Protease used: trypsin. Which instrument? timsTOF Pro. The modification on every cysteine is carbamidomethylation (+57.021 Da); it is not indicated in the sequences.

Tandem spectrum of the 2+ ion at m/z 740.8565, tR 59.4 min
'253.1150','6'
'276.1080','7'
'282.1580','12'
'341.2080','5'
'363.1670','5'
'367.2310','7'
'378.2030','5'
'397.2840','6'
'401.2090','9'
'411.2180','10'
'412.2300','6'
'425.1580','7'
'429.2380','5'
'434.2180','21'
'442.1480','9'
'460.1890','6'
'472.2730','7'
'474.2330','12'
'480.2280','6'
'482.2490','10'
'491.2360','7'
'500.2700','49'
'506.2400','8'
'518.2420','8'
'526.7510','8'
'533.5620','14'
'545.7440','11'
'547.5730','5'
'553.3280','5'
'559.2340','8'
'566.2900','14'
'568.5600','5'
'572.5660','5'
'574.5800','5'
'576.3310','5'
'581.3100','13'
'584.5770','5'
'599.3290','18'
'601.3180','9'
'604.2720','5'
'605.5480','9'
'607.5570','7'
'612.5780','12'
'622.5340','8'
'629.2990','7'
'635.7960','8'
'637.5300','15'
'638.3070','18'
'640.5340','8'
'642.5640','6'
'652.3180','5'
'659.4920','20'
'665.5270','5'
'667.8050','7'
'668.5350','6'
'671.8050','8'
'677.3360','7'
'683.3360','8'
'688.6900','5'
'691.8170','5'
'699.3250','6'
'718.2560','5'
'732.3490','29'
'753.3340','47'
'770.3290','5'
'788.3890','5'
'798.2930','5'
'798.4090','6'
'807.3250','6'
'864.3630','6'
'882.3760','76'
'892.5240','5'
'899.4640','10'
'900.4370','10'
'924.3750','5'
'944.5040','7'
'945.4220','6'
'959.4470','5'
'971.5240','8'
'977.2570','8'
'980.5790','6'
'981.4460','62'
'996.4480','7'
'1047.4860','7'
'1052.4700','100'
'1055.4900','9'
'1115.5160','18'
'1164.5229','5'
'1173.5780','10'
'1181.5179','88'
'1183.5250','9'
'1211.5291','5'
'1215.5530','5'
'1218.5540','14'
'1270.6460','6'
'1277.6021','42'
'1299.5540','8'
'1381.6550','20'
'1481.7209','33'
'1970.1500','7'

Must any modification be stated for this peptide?
No, none.

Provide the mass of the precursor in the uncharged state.
By the relation M = (m/z − 1.00728) × 2, M is 1479.698 Da.

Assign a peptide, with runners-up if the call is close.
VSLEAVEDGFGETK
Confidence in the match: secure

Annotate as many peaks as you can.
1052.47 y(10) | 1181.52 y(11) | 882.38 y(8) | 981.45 y(9) | 500.27 b(5) | 753.33 y(7) | 1277.60 y(12)-NH3 | 732.35 parent-NH3^2+ | 434.22 y(4) | 1381.66 y(13) | 638.31 y(6) | 599.33 b(6) | 411.22 b(4)-H2O | 482.25 b(5)-H2O | 900.44 b(9) | 518.24 y(10)-NH3^2+ | 526.75 y(10)^2+ | 491.24 y(9)^2+ | 1047.49 b(10) | 472.27 a(5) | 864.36 y(8)-H2O | 1215.55 b(12)-H2O | 429.24 b(4) | 1164.52 y(11)-NH3

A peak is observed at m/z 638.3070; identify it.
m/z 638.3070 represents y(6), namely the last 6 residues (GFGETK), charge 1+.

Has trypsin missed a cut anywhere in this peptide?
The peptide contains none.

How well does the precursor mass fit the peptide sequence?
Theory gives m/z 740.8619; the error is then -7.3 ppm.